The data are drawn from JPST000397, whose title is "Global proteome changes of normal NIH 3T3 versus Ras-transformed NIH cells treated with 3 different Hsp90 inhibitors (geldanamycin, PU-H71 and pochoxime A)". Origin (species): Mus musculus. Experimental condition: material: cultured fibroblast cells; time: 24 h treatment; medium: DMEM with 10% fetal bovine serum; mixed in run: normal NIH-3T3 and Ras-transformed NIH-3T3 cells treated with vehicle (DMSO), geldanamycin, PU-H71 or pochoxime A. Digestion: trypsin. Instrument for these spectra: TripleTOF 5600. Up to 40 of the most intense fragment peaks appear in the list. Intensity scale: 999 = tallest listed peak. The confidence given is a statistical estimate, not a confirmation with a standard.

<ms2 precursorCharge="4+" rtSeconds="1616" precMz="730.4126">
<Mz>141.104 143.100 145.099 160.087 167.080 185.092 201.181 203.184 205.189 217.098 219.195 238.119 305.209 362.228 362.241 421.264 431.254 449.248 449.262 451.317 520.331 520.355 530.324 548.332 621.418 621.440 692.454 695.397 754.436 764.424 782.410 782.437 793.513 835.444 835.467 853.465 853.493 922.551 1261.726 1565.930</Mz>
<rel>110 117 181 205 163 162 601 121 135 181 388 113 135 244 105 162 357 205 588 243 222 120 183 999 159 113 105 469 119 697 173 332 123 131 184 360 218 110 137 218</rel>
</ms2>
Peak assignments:
451.317  y1
621.418  y3
692.454  y4
793.513  y5
922.551  y6
1565.930  y9
362.228  b1
449.262  b2
548.332  b3
695.397  b4
782.437  b5
853.465  b6
853.493  y11-H2O²⁺
431.254  b2-H2O
530.324  b3-H2O
764.424  b5-H2O
835.467  b6-H2O
421.264  a2
520.331  a3
754.436  a5
167.080  internal PS-H2O
185.092  internal PS
305.209  intact tag
Suggested sequence: [iTRAQ8plex]-GSVFSAPSASGTPNK[iTRAQ8plex]ETAGLK[iTRAQ8plex]
Confidence: 99%
Chemical formula: C107[13C]21H212N33[15N]3O40
Explained intensity: 68%
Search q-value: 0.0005
Protein's organism: Mus musculus
Residues whose order the peaks leave open: P7-T12, P13-K15, G19-L20